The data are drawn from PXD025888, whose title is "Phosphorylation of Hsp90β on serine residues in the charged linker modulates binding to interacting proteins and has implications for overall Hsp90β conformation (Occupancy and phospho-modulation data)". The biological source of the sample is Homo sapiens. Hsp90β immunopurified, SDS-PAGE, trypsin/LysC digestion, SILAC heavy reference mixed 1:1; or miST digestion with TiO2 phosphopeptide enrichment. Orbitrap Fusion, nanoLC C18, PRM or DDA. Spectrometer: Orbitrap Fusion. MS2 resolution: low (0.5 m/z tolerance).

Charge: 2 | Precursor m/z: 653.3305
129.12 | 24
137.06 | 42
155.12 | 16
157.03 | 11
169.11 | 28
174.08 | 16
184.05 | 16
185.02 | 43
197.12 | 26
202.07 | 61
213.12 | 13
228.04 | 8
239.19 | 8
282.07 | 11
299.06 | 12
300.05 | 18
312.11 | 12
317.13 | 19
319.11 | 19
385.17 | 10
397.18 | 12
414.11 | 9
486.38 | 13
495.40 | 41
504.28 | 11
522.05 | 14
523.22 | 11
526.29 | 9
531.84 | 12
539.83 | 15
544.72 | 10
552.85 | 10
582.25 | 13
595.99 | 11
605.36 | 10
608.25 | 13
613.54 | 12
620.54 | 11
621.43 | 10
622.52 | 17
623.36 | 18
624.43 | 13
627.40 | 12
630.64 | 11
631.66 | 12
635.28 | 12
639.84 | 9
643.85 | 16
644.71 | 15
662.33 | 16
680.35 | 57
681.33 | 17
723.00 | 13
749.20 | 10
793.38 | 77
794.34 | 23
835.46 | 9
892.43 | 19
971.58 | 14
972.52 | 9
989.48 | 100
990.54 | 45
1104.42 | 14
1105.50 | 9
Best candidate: NSDPVIGTHTEK[Label:13C(6)15N(2)] [0.99]
Mods: a heavy SILAC label on K12; Molecular formula: C48[13C]6H88N14[15N]2O21; Precursor error: +1.0 ppm; Intensity explained: 61%; Protein match: SAM domain-containing protein SAMSN-1 (SAMSN1, Q9NSI8); Location: 106-117; Measured neutral mass: 1304.646 Da; Stretches of unproven order: N1-S2, T8-H9, T10-E11
Ions assigned:
| m/z | ion |
|---|---|
| 137.06 | y1-H2O+ |
| 155.12 | y1+ |
| 174.08 | a2+ |
| 184.05 | b2-H2O+ |
| 185.02 | b2-NH3+ |
| 202.07 | b2+ |
| 299.06 | b3-H2O+ |
| 300.05 | b3-NH3+ |
| 317.13 | b3+ |
| 385.17 | y3+ |
| 397.18 | b4-NH3+ or y7++ |
| 414.11 | b4+ |
| 495.40 | y9++ |
| 504.28 | y4-H2O+ |
| 552.85 | y10++ |
| 605.36 | y5-H2O+ |
| 608.25 | b6-H2O+ |
| 623.36 | y5+ |
| 662.33 | y6-H2O+ |
| 680.35 | y6+ |
| 681.33 | y6+ 13C |
| 793.38 | y7+ |
| 794.34 | y7+ 13C |
| 892.43 | y8+ |
| 971.58 | y9-H2O+ |
| 989.48 | y9+ |
| 990.54 | y9+ 13C |